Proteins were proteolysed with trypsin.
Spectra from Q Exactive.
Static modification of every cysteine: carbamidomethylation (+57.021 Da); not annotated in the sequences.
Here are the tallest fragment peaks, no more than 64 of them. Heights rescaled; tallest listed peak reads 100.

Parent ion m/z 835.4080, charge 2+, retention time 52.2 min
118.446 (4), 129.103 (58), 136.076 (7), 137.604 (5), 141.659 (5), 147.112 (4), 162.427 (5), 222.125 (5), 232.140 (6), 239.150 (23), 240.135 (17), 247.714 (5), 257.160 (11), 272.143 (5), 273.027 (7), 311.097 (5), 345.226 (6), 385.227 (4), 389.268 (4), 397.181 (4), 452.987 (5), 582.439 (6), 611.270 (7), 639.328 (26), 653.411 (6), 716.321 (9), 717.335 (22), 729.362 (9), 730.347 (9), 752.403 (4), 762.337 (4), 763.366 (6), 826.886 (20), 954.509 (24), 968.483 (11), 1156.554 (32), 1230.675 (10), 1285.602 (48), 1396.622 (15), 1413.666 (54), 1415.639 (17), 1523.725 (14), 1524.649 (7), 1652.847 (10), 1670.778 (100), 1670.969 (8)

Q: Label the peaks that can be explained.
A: 232.140 = y2 +GR; 345.226 = y3 +L; 639.328 = y5 +MY; 752.403 = y6 +I; 954.509 = y8 +TT; 1156.554 = y10 +SD; 1285.602 = y11 +E; 1413.666 = y12 +Q; 257.160 = b2 +KQ; 385.227 = b3 +Q; 716.321 = b6 +ESD; 1396.622 = y12-NH3; 1523.725 = y13-H2O; 239.150 = b2-H2O; 240.135 = b2-NH3; 826.886 = p-NH3^2+; 136.076 = imm Y

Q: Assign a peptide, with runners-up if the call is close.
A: KQQESDTTIMYLGR [probable]